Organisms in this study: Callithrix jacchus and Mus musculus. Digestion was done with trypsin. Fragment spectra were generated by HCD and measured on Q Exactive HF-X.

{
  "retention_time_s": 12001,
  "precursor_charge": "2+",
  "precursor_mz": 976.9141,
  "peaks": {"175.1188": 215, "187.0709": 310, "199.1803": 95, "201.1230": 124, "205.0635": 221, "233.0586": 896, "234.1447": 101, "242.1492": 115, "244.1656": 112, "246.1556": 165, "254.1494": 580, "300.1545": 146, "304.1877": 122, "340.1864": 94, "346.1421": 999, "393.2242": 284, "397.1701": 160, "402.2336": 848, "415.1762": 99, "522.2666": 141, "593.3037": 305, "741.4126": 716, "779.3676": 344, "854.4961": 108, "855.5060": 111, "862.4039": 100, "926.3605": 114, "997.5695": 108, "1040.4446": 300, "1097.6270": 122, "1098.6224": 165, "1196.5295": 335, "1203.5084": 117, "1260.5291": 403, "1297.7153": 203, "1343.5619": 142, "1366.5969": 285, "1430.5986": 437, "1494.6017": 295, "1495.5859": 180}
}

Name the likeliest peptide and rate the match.
AC(cm)LISM(ox)GYNM(ox)GEAEFAR
ID confidence: very high

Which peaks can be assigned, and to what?
175.12 (y1) | 187.07 (GE internal) | 201.12 (IS internal) | 205.06 (a2) | 233.06 (b2) | 246.16 (y2) | 346.14 (b3) | 393.22 (y3) | 522.27 (y4) | 593.30 (y5) | 779.37 (y7) | 862.40 (y8-CH4SO) | 1040.44 (y9) | 1196.53 (y11-CH4SO) | 1203.51 (y10) | 1260.53 (y11) | 1343.56 (y12-CH4SO) | 1430.60 (y13-CH4SO) | 1494.60 (y13)